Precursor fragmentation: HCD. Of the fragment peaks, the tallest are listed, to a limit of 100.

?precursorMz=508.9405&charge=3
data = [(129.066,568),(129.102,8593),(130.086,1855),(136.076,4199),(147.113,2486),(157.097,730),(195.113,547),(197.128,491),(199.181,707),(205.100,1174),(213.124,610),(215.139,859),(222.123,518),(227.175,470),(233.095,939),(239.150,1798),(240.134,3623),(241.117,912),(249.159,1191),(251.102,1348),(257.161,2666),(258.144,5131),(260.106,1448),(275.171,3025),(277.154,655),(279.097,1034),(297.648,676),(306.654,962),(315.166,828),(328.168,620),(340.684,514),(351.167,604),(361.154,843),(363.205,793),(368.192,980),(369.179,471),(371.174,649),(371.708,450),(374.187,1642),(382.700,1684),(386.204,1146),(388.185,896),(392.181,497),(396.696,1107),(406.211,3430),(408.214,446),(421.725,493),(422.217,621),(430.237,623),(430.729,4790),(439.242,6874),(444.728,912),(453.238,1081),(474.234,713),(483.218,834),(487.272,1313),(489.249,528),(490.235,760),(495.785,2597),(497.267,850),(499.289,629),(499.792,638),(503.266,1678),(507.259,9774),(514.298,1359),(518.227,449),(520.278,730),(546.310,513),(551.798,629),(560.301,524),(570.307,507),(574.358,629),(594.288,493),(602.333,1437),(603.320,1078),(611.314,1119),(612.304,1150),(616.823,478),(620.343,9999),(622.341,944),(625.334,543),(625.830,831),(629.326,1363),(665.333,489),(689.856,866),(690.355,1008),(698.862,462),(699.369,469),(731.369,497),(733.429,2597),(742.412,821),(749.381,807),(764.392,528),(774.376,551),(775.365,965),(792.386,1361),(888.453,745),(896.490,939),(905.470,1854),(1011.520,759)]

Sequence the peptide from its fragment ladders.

Precursor m/z 508.9405, charge 3+, neutral mass 1523.800 Da.

y ions read from the C-terminal end; the starting point is water plus a proton (19.018):
y1 147.113: +128.095 = K
y2 275.171: +128.058 = Q
y3 406.211: +131.040 = M
y4 507.259: +101.048 = T
y5 620.343: +113.084 = L/I
y6 733.429: +113.086 = L/I
y7 896.490: +163.061 = Y
y8 1011.520: +115.030 = D
From the final y ion to the whole peptide (MH+): 513.29 = a stretch of undetermined residues

b series, N-terminal end first, starting from the mass of a proton (1.007):
b2 258.144: +257.137 = a gap (could be E + K, or R + T, in either order)
b3 386.204: +128.060 = Q
b4 514.298: +128.094 = K
b5 629.326: +115.028 = D
b6 792.386: +163.060 = Y
b7 905.470: +113.084 = L/I

These steps get as far as (257.137 Da)QKDYLLTMQK, leaving the gaps open. L stands for leucine or isoleucine, which have the same mass.

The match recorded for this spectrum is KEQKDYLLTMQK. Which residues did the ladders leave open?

Gap 257.137 -> KE (257.138)
Whole peptide: calculated 1523.802 Da, measured 1523.800.

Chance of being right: 99%
Ion assignments:
- 129.10: y1-H2O+
- 130.09: y1-NH3+
- 136.08: imm. Y
- 147.11: y1+
- 197.13: internal-LT-H2O
- 199.18: internal-LL-CO
- 205.10: internal-TM-CO
- 215.14: internal-LT
- 227.18: internal-LL
- 233.10: internal-TM
- 240.13: b2-H2O+
- 241.12: b2-NH3+
- 249.16: internal-YL-CO
- 251.10: internal-DY-CO
- 257.16: y2-H2O+
- 258.14: b2+
- 260.11: internal-MQ
- 275.17: y2+
- 277.15: internal-YL
- 279.10: internal-DY
- 306.65: b5-NH3++
- 315.17: b5++
- 361.15: internal-TMQ
- 368.19: b3-H2O+
- 369.18: b3-NH3+
- 386.20: b3+
- 388.19: b6-NH3++
- 392.18: internal-DYL
- 396.70: b6++
- 406.21: y3+
- 444.73: b7-NH3++
- 453.24: b7++
- 474.23: internal-LTMQ
- 489.25: y4-H2O+
- 490.24: y4-NH3+
- 497.27: b4-NH3+
- 503.27: parent-NH3+++
- 507.26: y4+
- 514.30: b4+
- 520.28: internal-KDYL
- 551.80: b9-NH3++
- 560.30: b9++
- 570.31: y9++
- 602.33: y5-H2O+
- 603.32: y5-NH3+
- 611.31: b5-H2O+
- 612.30: b5-NH3+
- 616.82: b10-H2O++
- 620.34: y5+
- 625.33: y10-H2O++
- 625.83: b10++
- 629.33: b5+
- 689.86: b11++
- 690.36: y11-NH3++
- 698.86: y11++
- 699.37: y11++ M+1
- 733.43: y6+
- 764.39: a6+
- 774.38: b6-H2O+
- 775.37: b6-NH3+
- 792.39: b6+
- 888.45: b7-NH3+
- 896.49: y7+
- 905.47: b7+
- 1011.52: y8+